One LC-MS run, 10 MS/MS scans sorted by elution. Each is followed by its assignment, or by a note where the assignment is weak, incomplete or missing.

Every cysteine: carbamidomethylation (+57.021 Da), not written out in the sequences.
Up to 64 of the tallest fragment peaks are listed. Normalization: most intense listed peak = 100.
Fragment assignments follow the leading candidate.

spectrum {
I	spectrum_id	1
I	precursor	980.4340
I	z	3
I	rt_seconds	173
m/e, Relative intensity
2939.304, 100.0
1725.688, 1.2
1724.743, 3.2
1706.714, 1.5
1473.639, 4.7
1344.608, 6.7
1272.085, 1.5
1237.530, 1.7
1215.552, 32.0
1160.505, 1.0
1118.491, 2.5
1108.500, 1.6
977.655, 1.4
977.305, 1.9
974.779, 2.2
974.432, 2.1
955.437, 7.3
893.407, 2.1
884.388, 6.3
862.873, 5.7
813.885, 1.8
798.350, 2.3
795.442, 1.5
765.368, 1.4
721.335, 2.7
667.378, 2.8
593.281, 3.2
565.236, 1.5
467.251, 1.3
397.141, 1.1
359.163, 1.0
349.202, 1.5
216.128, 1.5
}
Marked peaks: 349.20 [y3], 593.28 [y5], 721.34 [y6], 884.39 [y7], 955.44 [y8], 1118.49 [y9], 1215.55 [y10], 1344.61 [y11], 1473.64 [y12], 1272.09 [y22++], 397.14 [b3], 565.24 [b5], 765.37 [b7], 893.41 [b8], 1108.50 [b10], 1237.53 [b11], 798.35 [b14++], 1724.74 [b15], 862.87 [b15++], 667.38 [b7-H3PO4], 795.44 [b8-H3PO4], 1706.71 [b15-H2O], 813.89 [b15-H3PO4++], 974.43 [parent-H2O+++]
Peptide matches:
* SKT[Phospho]PASLQSQETQEEPYAYQDETTK - tentative
* S[Phospho]KTPASLQSQETQEEPYAYQDETTK - speculative

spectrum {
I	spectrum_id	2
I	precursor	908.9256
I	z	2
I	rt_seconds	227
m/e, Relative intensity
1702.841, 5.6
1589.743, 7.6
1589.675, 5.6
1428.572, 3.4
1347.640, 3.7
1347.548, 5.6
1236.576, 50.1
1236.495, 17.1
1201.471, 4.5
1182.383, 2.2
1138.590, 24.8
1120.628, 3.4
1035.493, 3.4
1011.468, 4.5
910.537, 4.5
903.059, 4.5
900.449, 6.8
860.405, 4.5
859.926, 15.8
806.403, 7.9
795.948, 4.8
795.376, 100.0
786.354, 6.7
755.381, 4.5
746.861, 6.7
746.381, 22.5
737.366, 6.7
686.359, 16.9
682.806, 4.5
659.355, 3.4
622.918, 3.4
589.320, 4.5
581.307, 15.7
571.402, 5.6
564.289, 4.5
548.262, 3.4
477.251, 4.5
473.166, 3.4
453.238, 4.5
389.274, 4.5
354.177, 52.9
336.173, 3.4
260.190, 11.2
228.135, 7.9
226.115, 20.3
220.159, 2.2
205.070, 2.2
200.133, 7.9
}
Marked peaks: 589.32 [y5], 686.36 [y6], 682.81 [y12++], 1589.74 [y14], 795.38 [y14++], 228.14 [b2], 453.24 [b4], 581.31 [b5], 806.40 [b7], 755.38 [y7-H3PO4], 1138.59 [y11-H3PO4], 746.38 [y14-H3PO4++], 786.35 [y14-H2O++], 859.93 [parent-H3PO4++], 354.18 [internal PQQ]
Peptide matches:
* NLPQQPQSAS[Phospho]PAEELK - fair
* NLPQQPQS[Phospho]ASPAEELK - speculative

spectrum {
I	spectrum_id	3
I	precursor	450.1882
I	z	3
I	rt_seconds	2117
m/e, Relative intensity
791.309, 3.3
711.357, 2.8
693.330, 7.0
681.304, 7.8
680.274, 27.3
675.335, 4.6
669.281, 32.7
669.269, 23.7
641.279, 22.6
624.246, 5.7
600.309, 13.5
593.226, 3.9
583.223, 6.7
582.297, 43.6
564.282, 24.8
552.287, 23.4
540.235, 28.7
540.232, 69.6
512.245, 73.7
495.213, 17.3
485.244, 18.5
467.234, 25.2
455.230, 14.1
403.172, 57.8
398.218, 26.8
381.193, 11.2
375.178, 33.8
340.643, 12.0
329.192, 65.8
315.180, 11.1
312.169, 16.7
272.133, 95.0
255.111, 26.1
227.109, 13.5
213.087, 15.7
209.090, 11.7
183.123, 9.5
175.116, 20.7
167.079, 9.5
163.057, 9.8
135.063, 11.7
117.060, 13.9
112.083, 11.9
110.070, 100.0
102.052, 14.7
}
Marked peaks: 175.12 [y1], 329.19 [y3], 583.22 [y5], 680.27 [y6], 340.64 [y6++], 272.13 [b2], 403.17 [b3], 540.24 [b4], 669.28 [b5], 312.17 [y3-NH3], 398.22 [y4-H3PO4], 485.24 [y5-H3PO4], 582.30 [y6-H3PO4], 791.31 [y7-H2O], 255.11 [b2-NH3], 375.18 [a3], 641.28 [a5], 110.07 [Imm-H]
Peptide matches:
* RDMHEPSS[Phospho]PGR - good
* RDMHEPS[Phospho]SPGR - speculative

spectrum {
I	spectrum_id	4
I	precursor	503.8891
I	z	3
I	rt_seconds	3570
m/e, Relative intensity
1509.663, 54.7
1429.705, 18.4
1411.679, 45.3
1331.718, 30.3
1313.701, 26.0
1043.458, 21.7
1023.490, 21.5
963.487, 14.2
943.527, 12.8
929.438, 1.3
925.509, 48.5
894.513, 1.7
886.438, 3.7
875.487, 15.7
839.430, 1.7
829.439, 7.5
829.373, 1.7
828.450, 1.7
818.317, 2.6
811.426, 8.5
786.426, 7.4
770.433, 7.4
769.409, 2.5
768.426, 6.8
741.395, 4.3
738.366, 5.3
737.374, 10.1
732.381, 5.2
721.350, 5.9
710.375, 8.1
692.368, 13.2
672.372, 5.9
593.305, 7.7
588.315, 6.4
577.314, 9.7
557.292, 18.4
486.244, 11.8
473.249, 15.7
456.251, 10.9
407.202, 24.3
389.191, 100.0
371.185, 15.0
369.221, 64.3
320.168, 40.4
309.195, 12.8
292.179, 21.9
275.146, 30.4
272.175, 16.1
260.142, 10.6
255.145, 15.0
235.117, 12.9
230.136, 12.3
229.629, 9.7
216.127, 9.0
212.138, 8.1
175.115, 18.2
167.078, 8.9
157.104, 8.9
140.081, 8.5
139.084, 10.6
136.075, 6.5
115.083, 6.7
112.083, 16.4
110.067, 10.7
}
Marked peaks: 175.12 [y1], 369.22 [y3], 829.37 [y6], 1023.49 [y8], 320.17 [b2], 818.32 [b6], 255.15 [y2-NH3], 828.45 [y7-H3PO4], 925.51 [y8-H3PO4], 389.19 [b3-H3PO4], 486.24 [b4-H3PO4], 1043.46 [b8-H3PO4], 292.18 [a2], 136.08 [Imm-Y]
Peptide matches:
* RYS[Phospho]PPHRS[Phospho]PPR - firm

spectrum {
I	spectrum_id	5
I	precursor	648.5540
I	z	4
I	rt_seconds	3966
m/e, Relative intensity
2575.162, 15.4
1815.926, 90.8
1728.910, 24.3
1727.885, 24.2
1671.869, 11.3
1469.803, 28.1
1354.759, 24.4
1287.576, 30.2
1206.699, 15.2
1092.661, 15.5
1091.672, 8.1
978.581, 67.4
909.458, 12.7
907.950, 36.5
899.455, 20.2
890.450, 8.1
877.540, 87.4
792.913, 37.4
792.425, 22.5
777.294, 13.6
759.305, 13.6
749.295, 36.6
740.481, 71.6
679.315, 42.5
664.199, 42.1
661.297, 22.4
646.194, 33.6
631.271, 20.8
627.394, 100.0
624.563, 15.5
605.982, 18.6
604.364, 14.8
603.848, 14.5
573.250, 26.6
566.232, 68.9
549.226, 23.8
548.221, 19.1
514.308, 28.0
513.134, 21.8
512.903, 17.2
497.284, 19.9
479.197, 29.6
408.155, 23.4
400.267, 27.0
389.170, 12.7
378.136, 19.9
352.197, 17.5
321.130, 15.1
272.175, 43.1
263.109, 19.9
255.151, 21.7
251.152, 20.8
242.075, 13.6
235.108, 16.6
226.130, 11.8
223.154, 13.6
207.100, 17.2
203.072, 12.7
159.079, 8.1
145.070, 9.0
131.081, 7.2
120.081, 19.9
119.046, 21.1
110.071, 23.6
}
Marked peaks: 272.18 [y2], 400.27 [y3], 514.31 [y4], 627.39 [y5], 740.48 [y6], 877.54 [y7], 978.58 [y8], 1091.67 [y9], 1206.70 [y10], 603.85 [y10++], 792.43 [y13++], 1727.89 [y15], 907.95 [y16++], 159.08 [b2], 664.20 [b6], 777.29 [b7], 497.28 [y4-NH3], 899.46 [y16-NH3++], 479.20 [b5-H3PO4], 566.23 [b6-H3PO4], 646.19 [b6-H2O], 679.32 [b7-H3PO4], 131.08 [a2], 749.30 [a7], 223.15 [internal HL-CO], 251.15 [internal HL], 352.20 [internal LTH], 110.07 [Imm-H], 120.08 [Imm-F]
Peptide matches:
* SAS[Phospho]HNSLSGSDDFDLTHLLNKPR - good
* S[Phospho]ASHNSLSGSDDFDLTHLLNKPR - speculative

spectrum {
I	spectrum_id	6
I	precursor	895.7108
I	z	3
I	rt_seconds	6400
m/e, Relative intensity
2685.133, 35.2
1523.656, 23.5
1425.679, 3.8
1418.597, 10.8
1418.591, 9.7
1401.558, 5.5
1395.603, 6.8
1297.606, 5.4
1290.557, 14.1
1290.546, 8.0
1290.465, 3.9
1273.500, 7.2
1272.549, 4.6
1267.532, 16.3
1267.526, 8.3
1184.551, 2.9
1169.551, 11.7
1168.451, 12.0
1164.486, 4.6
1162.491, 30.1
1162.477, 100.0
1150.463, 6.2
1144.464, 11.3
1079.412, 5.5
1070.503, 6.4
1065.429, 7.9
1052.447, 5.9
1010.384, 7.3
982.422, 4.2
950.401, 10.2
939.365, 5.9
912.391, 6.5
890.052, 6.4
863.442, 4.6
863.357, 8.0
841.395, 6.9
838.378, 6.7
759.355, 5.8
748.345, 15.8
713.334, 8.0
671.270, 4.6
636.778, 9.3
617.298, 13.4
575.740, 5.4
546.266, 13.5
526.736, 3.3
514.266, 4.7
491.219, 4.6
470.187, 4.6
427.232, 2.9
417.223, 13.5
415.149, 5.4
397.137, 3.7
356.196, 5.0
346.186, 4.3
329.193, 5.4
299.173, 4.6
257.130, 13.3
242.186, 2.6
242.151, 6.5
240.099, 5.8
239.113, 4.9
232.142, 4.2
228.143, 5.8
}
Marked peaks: 232.14 [y2], 346.19 [y3], 417.22 [y4], 546.27 [y5], 617.30 [y6], 748.35 [y7], 863.36 [y8], 950.40 [y9], 1065.43 [y10], 1162.48 [y11], 1290.55 [y12], 1418.60 [y13], 838.38 [y16++], 242.15 [b2], 939.37 [b9], 1010.38 [b10], 1168.45 [b12], 1267.53 [b13], 1395.60 [b14], 1523.66 [b15], 1144.46 [y11-H2O], 1272.55 [y12-H2O], 1273.50 [y12-NH3], 636.78 [y12-H2O++], 1401.56 [y13-NH3], 713.33 [b8-H3PO4], 841.40 [b9-H3PO4], 1079.41 [b11-H2O], 1070.50 [b12-H3PO4], 1150.46 [b12-H2O], 1169.55 [b13-H3PO4], 1297.61 [b14-H3PO4], 1425.68 [b15-H3PO4], 890.05 [parent-NH3+++], 2685.13 [parent], 299.17 [internal AVQ], 356.20 [internal VQQ], 415.15 [internal PDSD], 427.23 [internal AVQQ]
Peptide matches:
* LQS[Phospho]SGSGNQASAVQQPDSDMAEANGR - tentative
* LQSS[Phospho]GSGNQASAVQQPDSDMAEANGR - speculative
* LQSSGS[Phospho]GNQASAVQQPDSDMAEANGR - speculative

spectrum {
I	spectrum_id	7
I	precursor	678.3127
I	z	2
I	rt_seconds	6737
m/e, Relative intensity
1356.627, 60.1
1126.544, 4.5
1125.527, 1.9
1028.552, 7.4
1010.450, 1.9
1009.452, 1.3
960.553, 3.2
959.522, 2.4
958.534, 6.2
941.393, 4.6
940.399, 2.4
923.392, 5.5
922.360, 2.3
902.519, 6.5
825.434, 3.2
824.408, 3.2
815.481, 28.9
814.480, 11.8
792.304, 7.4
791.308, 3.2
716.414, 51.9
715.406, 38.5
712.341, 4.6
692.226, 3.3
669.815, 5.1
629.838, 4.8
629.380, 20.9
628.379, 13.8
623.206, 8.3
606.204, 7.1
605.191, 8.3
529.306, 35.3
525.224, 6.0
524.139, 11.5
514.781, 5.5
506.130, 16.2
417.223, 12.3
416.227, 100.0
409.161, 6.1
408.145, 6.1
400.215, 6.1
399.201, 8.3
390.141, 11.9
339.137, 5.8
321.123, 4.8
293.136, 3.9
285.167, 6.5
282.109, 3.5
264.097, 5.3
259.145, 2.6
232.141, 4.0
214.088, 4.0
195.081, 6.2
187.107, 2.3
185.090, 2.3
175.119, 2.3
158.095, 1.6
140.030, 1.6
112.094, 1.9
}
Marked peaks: 175.12 [y1], 232.14 [y2], 416.23 [y4], 529.31 [y5], 628.38 [y6], 715.41 [y7], 814.48 [y8], 958.53 [y10], 1125.53 [y11], 940.40 [b9], 158.10 [y1-NH3], 399.20 [y4-NH3], 524.14 [b5-H2O], 623.21 [b6-H2O]
Peptide matches:
* ETS[Phospho]GSVSVLPSGR - good
* ET[Phospho]SGSVSVLPSGR - speculative

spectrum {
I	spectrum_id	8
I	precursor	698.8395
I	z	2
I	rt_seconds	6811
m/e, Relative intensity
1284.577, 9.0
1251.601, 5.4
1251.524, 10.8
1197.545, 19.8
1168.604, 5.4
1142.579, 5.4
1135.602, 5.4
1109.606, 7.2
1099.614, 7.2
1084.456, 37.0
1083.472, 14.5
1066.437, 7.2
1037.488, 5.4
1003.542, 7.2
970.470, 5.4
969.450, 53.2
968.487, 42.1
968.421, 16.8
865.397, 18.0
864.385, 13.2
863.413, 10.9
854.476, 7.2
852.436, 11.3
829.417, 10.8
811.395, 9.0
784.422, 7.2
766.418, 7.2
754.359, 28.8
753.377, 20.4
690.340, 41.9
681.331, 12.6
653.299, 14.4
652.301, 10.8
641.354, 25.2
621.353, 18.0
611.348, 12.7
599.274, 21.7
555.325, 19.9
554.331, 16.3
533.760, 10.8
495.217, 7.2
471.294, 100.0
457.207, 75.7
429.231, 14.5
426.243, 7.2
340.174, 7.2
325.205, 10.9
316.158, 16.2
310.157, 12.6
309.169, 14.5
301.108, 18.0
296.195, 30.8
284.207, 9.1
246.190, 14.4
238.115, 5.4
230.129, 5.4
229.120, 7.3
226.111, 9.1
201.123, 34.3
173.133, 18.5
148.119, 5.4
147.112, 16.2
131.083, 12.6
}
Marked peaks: 147.11 [y1], 471.29 [y4], 652.30 [y5], 1083.47 [y9], 201.12 [b2], 429.23 [b4], 554.33 [y5-H3PO4], 863.41 [y7-H2O], 864.39 [y7-NH3], 1066.44 [y9-NH3], 296.20 [b3-H2O], 690.34 [parent-NH3++]
Peptide matches:
* LSLDSQTT[Phospho]PQVK - firm

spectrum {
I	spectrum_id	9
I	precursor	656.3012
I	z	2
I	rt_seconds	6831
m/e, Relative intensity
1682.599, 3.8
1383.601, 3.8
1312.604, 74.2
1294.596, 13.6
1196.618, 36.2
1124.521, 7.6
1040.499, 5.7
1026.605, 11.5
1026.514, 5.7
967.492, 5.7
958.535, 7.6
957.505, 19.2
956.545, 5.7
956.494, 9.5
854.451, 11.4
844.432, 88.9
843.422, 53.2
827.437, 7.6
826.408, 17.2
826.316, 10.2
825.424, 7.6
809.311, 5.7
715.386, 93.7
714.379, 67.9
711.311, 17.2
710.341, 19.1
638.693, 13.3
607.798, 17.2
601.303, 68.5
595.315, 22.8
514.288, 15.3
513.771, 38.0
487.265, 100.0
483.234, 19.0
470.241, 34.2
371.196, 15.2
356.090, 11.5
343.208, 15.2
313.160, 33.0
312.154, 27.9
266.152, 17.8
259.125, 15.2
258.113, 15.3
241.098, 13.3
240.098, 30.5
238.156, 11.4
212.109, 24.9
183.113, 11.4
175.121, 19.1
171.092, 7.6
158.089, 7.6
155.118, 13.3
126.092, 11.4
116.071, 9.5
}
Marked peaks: 175.12 [y1], 487.27 [y4], 601.30 [y5], 714.38 [y6], 843.42 [y7], 356.09 [b3], 158.09 [y1-NH3], 470.24 [y4-NH3], 825.42 [y7-H2O], 826.41 [y7-NH3], 1026.51 [y9-NH3], 513.77 [y9-NH3++], 258.11 [b3-H3PO4], 371.20 [b4-H3PO4]
Peptide matches:
* ST[Phospho]SLELNPNTR - fair
* S[Phospho]TSLELNPNTR - speculative
* STS[Phospho]LELNPNTR - speculative

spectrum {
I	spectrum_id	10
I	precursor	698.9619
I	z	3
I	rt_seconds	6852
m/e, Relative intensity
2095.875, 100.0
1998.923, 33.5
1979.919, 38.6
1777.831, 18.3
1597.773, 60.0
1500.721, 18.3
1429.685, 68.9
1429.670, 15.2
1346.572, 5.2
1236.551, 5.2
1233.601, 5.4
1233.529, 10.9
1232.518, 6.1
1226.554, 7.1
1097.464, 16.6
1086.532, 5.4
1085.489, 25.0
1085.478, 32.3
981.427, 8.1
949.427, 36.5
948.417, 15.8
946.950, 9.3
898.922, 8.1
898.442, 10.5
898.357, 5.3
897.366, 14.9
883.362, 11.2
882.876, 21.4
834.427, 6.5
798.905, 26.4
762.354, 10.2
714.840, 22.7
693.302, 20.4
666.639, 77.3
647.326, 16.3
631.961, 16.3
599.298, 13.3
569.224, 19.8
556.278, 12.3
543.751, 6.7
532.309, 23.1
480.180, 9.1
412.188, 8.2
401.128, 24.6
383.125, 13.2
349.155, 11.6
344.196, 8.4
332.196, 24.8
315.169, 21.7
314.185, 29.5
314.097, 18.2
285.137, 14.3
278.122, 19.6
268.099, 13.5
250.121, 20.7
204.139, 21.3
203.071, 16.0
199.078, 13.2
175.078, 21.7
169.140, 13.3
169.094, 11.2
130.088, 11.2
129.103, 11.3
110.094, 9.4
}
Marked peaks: 332.20 [y3], 532.31 [y5], 647.33 [y6], 762.35 [y7], 948.42 [y9], 1085.49 [y10], 714.84 [y13++], 129.10 [y1-H2O], 130.09 [y1-NH3], 315.17 [y3-NH3], 981.43 [y18-H2O++], 314.10 [b3-H2O], 401.13 [b4-H3PO4], 569.22 [b6-H3PO4]
Peptide matches:
* DSES[Phospho]PAPVFHGEDDTVQGK - good
* DS[Phospho]ESPAPVFHGEDDTVQGK - speculative

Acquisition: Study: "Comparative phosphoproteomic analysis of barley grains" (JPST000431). The sample: organism: Hordeum vulgare; material: seed embryo; extract: phosphopeptide enrichment (HAMMOC). Digestion: trypsin. Run on TripleTOF 5600.